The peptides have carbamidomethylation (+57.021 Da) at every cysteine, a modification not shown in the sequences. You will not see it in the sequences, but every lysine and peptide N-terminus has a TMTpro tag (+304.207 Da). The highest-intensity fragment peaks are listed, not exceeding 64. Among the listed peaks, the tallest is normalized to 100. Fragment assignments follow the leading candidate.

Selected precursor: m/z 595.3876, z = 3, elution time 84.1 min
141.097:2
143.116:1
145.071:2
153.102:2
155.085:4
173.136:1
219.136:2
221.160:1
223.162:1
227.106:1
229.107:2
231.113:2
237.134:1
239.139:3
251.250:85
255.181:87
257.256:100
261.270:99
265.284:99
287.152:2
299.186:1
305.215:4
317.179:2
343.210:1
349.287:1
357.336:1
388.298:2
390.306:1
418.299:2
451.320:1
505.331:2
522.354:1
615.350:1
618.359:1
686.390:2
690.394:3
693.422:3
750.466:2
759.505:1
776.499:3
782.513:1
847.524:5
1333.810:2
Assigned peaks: 305.215 is intact tag | 390.306 is a1 | 418.299 is b1 | 451.320 is y1 | 505.331 is b2 | 750.466 is y4 | 847.524 is y5
Peptide call: ISKPGLEK (probable)
Modifications: only the fixed ones
Elemental formula: C63[13C]21H145N13[15N]6O21
Mass error: +1.2 ppm
Intensity explained: 3%
Order taken from the database: G5-E7

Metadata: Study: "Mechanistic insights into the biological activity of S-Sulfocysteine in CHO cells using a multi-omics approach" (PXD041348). The sample comes from Cricetulus griseus. Sample conditions: run type: fraction series; strain: CHO-K1 GS; material: cells; extract: tryptic peptides, high pH reversed-phase fraction; fraction: fraction 4. Cleavage enzyme: trypsin. The data come from timsTOF Pro.